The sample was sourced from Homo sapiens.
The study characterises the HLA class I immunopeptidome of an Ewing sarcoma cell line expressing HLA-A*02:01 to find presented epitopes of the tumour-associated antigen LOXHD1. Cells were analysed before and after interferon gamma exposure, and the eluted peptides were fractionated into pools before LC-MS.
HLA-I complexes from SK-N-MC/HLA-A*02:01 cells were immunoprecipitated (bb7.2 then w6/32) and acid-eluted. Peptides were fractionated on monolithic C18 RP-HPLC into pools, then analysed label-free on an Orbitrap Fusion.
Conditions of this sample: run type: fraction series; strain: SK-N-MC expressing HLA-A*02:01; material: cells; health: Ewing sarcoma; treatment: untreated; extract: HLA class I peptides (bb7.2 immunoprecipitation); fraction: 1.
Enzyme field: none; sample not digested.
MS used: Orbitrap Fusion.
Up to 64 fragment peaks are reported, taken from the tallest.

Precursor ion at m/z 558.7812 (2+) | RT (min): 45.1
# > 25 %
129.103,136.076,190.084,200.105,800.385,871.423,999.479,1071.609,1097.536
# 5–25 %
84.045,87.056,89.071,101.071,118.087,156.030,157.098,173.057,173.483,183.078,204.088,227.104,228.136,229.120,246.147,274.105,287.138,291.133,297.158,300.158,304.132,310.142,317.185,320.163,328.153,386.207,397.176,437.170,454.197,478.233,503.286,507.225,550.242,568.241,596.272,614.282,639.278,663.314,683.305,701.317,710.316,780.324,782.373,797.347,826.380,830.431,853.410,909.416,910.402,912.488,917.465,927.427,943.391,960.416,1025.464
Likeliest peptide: AQSPETSVAQV 99%
Modified residues: none | Elemental formula: C46H77N13O19 | Theoretical neutral mass: 1115.5459 Da | Bonds covered: 7 of 10 | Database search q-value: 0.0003 | Protein's organism: Homo sapiens | Order not shown by the fragments: A1-Q2, P4-T6
Ion assignments: b10 at 999.479, b9 at 871.423, b8 at 800.385, b2 at 200.105, y8 at 830.431, y2 at 246.147, y3 at 317.185, b8-18 at 782.373, y2-18 at 228.136, y1 at 118.087, y2-17 at 229.120, b7 at 701.317, b3 at 287.138, b7-18 at 683.305, imm. Q at 101.071, b9-18 at 853.410, imm. E-18 at 84.045, y9 at 917.465, b6 at 614.282, y3-17 at 300.158, PE internal at 227.104, PET internal at 328.153, b2-17 at 183.078, PET-18 internal at 310.142, y5 at 503.286, b6-18 at 596.272, SVAQ internal at 386.207
Probably mixed in: GVYSAANYTNG (2+, m/z 558.75): b2 at 157.098, y2 at 190.084, y3 at 291.133, b3 at 320.163, y4 at 454.197, b5 at 478.233, y5 at 568.241, y6 at 639.278, b7 at 663.314, y7 at 710.316, y8 at 797.347, b8 at 826.380, b9 at 927.427, y9 at 960.416